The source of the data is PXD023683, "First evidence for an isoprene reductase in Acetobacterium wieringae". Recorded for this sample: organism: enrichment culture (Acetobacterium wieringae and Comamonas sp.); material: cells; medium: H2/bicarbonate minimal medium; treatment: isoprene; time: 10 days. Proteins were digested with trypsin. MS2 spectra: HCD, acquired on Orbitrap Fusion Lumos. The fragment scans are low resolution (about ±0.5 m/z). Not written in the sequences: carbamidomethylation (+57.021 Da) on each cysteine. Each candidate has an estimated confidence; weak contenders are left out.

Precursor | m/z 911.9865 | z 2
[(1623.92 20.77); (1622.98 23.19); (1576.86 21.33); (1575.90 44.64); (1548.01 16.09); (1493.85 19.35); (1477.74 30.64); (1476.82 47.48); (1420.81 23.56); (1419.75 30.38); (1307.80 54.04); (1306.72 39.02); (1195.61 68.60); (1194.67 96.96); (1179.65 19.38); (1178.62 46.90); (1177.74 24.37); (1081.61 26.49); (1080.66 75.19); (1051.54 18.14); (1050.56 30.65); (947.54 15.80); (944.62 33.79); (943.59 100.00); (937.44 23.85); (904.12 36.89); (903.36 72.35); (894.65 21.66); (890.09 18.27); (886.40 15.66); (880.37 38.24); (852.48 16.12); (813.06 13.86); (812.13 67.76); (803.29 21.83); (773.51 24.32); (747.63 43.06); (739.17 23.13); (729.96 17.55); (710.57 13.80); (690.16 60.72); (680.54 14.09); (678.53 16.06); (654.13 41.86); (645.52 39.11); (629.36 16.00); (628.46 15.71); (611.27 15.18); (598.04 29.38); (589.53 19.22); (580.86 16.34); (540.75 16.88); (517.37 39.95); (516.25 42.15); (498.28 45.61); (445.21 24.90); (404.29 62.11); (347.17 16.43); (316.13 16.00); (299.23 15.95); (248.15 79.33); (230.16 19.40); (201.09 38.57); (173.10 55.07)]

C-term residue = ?
Lysine [K].

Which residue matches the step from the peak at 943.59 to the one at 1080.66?
Peak-to-peak difference 137.07; matches histidine (H), residue mass 137.06.

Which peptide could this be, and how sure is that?
TVEDAINHGLQQLGVTK (almost certain, 99%)

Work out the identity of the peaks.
[(943.59, "y9"), (1194.67, "y11"), (248.15, "y2"), (1080.66, "y10"), (903.36, "precursor-H2O(2+)"), (1195.61, "y11 M+1"), (812.13, "y15(2+)"), (404.29, "y4"), (690.16, "y13(2+)"), (173.10, "a2"), (1307.80, "y12"), (1476.82, "b14"), (1178.62, "b11"), (498.28, "b5-H2O"), (1575.90, "b15"), (747.63, "y14(2+)"), (516.25, "b5"), (654.13, "b12(2+) or y12(2+)"), (645.52, "y6"), (1306.72, "b12"), (201.09, "b2"), (880.37, "b8"), (944.62, "y9 M+1"), (1050.56, "b10"), (1477.74, "b14 M+1"), (1419.75, "b13"), (598.04, "y11(2+)"), (1081.61, "y10 M+1"), (445.21, "b4"), (1177.74, "y11-NH3"), (773.51, "y7"), (937.44, "b9"), (1420.81, "b13 M+1"), (1622.98, "y15"), (1576.86, "b15 M+1"), (1623.92, "y15 M+1"), (230.16, "y2-H2O"), (1179.65, "b11 M+1"), (1493.85, "y14"), (1051.54, "b10 M+1"), (540.75, "y10(2+)"), (347.17, "y3"), (852.48, "a8 or y16-H2O(2+)"), (629.36, "b6"), (628.46, "y6-NH3"), (611.27, "b6-H2O"), (710.57, "b13(2+)")]